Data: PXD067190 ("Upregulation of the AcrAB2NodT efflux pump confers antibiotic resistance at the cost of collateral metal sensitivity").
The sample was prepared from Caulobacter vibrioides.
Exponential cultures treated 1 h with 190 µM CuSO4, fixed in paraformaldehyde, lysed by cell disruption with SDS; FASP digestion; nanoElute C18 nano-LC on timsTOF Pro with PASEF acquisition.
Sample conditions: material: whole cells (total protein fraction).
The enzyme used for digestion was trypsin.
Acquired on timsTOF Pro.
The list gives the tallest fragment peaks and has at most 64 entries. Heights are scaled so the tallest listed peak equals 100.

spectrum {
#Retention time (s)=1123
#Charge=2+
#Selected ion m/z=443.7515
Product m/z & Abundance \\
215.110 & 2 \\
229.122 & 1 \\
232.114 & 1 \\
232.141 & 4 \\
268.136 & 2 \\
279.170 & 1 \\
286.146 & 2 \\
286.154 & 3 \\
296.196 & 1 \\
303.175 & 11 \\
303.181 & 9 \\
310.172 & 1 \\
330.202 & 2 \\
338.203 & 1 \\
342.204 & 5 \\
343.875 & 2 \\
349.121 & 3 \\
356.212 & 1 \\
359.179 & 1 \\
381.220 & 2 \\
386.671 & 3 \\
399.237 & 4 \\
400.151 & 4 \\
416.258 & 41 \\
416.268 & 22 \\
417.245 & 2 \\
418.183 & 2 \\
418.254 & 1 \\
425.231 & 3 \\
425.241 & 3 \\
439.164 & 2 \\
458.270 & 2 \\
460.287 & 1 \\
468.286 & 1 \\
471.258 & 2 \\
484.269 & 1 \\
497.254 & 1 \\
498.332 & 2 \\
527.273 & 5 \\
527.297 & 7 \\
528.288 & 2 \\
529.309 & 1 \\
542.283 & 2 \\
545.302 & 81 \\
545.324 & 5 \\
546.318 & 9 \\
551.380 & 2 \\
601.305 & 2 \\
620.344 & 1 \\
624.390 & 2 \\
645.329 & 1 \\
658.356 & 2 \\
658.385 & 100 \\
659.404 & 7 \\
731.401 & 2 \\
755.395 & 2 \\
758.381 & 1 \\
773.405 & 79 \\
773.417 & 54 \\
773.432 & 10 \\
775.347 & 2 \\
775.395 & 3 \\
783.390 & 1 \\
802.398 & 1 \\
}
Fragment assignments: y2-NH3 (215.11) | b2 (229.12) | y2 (232.14) | y3-NH3 (286.15) | y3 (303.18) | b3 (342.20) | y4-NH3 (399.24) | y4 (416.26) | y5-H2O (527.30) | y5-NH3 (528.29) | y5 (545.30) | y6 (658.39) | y7-H2O (755.40) | y7 (773.42)
Match: LDLELAGR
Match confidence: confident, 99%
Other contenders: -
Modifications: none
Monoisotopic mass: 885.4920 Da
Share of listed intensity explained: 59%
Protein match: TonB-dependent receptor (B7Z12_02710, A0A258DEP6)
Organism: Caulobacter vibrioides
Cleavage: one end was not made by the enzyme